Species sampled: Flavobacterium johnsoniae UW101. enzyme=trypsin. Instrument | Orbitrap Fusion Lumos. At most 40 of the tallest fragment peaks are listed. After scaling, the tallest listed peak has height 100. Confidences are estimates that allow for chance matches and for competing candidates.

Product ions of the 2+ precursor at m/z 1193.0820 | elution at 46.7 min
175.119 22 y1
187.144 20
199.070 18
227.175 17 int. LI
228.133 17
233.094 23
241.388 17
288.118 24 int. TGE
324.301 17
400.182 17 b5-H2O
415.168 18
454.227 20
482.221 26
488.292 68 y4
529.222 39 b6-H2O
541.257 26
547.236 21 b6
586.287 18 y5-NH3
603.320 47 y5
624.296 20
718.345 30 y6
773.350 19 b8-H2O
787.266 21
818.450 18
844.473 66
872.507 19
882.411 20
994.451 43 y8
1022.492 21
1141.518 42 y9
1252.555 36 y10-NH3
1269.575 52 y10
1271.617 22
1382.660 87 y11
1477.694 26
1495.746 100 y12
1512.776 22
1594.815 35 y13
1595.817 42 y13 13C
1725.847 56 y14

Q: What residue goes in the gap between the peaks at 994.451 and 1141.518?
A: The gap is 147.067, which matches phenylalanine (F), residue mass 147.068.

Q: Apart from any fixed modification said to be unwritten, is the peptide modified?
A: No, there is none to report.

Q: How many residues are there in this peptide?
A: The peptide is 21 residues long.

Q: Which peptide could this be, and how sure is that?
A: TASTGEIMVLIQFFEDDKANR, probability 99%

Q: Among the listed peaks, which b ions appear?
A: b6.

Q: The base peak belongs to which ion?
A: m/z 1495.746 is y12: the last 12 residues (LIQFFEDDKANR), charge 1+.

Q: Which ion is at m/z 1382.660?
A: It is y11 at m/z 1382.660: the last 11 residues (IQFFEDDKANR), charge 1+.

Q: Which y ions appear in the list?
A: y1, y4, y5, y6, y8, y9, y10, y11, y12, y13 and y14.